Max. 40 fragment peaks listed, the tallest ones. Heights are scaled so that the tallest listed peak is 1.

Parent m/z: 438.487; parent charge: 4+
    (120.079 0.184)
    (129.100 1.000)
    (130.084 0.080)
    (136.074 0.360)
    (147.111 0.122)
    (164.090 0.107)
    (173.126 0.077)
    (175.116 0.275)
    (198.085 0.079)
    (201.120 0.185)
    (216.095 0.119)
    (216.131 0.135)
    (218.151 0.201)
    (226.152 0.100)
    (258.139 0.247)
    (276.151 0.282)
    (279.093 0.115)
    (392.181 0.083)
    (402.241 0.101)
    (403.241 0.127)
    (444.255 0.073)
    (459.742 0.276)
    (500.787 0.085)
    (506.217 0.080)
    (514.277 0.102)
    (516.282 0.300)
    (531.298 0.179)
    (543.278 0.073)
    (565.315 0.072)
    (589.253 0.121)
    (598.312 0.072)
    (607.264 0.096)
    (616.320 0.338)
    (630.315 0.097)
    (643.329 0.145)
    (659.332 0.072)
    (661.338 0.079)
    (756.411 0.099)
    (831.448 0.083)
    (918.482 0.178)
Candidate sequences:
1. YDLNTIISSKPKDEK (confident, 99%)
PTMs: none; Molecular formula: C77H127N19O27; Calculated monoisotopic mass: 1749.9149 Da; Bond coverage: 10 of 14
Peak labels: 147.11 y(1) +K; 276.15 y(2) +E; 616.32 y(5) +PKD; 831.45 y(7) +SK; 918.48 y(8) +S; 459.74 y(8)++; 516.28 y(9)++ +I; 279.09 b(2) +YD; 392.18 b(3) +L; 506.22 b(4) +N; 607.26 b(5) +T; 129.10 y(1)-H2O; 130.08 y(1)-NH3; 258.14 y(2)-H2O; 598.31 y(5)-H2O; 589.25 b(5)-H2O; 136.07 immonium Y

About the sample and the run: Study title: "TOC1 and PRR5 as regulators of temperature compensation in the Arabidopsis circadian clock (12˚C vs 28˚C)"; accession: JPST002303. Sample origin: Arabidopsis thaliana. Digestion enzyme: trypsin. For these measurements the instrument was Orbitrap Exploris 480 and fragmentation was done by HCD.